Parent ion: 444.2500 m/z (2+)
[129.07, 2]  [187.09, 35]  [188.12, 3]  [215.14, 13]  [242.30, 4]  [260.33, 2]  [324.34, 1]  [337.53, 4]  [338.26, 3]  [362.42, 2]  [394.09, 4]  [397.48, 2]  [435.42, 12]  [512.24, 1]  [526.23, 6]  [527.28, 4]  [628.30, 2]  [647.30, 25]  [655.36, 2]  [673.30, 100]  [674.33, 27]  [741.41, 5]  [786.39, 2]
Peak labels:
526.23,y4
673.30,y5
337.53,y5^2
394.09,y6^2
215.14,b2
628.30,b5
741.41,b6
242.30,y2-18
655.36,y5-18
187.09,a2
435.42,precursor-18^2
674.33,y5 M+1
Best candidate: TLFEHLK (confidence 90%)
Molecular formula: C42H66N10O11
Calculated monoisotopic mass: 886.4913 Da
Explained intensity: 83%
Bonds covered: 5 of 6
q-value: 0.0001
Organism: Bemisia tabaci
Neutral mass: 886.485 Da

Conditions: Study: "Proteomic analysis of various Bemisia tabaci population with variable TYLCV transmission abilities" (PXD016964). The origin of the sample is Bemisia tabaci. The sample: material: whole adult insects; medium: cotton seedlings. The proteins underwent trypsin digestion. Measurements were performed with LTQ Orbitrap Velos as the instrument. Fragments were measured at unit resolution, so match them within 0.5 m/z.